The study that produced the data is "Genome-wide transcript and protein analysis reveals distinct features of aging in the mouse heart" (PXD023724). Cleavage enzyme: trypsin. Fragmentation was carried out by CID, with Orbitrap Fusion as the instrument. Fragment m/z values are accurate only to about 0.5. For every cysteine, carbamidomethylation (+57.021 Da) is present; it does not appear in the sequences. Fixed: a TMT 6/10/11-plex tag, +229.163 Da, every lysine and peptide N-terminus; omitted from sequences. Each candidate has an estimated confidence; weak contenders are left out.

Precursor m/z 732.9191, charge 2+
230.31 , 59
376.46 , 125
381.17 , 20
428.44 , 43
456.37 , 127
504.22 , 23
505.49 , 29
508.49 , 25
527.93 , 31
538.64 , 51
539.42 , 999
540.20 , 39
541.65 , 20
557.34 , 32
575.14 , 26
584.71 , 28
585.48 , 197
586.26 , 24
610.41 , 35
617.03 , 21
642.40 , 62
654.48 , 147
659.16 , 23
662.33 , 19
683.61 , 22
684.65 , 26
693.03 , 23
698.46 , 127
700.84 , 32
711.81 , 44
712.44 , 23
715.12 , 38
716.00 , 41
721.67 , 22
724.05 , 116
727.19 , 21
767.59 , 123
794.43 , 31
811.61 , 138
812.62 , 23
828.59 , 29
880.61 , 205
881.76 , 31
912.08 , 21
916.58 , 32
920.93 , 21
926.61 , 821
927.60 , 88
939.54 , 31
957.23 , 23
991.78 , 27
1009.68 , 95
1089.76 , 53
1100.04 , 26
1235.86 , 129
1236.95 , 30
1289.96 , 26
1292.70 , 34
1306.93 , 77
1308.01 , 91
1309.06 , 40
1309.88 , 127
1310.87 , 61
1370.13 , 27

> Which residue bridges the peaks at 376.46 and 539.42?
The gap comes to 162.96. The residue that fits is tyrosine (Y), residue mass 163.06.

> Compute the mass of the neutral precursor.
The m/z less the proton mass (1.00728), all multiplied by 2, is 1463.824 Da.

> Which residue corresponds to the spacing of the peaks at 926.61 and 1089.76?
The residue matching the gap of 163.15 is tyrosine (Y), residue mass 163.06.

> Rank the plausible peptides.
1) PEELIDYK (prob. 0.99)

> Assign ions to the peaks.
539.42 (y2); 926.61 (b6); 880.61 (y5); 585.48 (b3); 654.48 (y3); 811.61 (b5); 698.46 (b4); 456.37 (b2); 376.46 (y1); 767.59 (y4); 724.05 (prec-H2O 2+); 1009.68 (y6); 927.60 (b6 M+1); 1089.76 (b7); 428.44 (a2); 557.34 (a3); 881.76 (y5 M+1); 505.49 (y6 2+); 812.62 (b5 M+1)

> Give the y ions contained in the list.
y1, y2, y3, y4, y5 and y6.